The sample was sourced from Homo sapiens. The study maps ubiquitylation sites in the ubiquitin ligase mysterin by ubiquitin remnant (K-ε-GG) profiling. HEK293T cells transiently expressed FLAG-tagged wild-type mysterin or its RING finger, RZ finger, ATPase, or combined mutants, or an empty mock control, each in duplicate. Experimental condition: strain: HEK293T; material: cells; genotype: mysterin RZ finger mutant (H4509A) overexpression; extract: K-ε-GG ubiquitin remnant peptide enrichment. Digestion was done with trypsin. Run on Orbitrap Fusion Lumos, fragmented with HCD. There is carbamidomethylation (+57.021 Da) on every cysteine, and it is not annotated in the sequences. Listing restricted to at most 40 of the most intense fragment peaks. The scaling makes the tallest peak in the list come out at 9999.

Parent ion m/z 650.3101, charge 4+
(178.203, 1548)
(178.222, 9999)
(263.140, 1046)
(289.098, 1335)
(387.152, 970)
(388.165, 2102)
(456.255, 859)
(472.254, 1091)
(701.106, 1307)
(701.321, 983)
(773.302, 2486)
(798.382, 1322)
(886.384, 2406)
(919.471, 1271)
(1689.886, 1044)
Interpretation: EFEK(gg)ALCRPGPDVVICDEGHR (60%) or anything else (40%)
Assigned peaks:
y6 773.302
y7 886.384
b13-H2O^2 798.382
b5-H2O 701.321
y6^2 387.152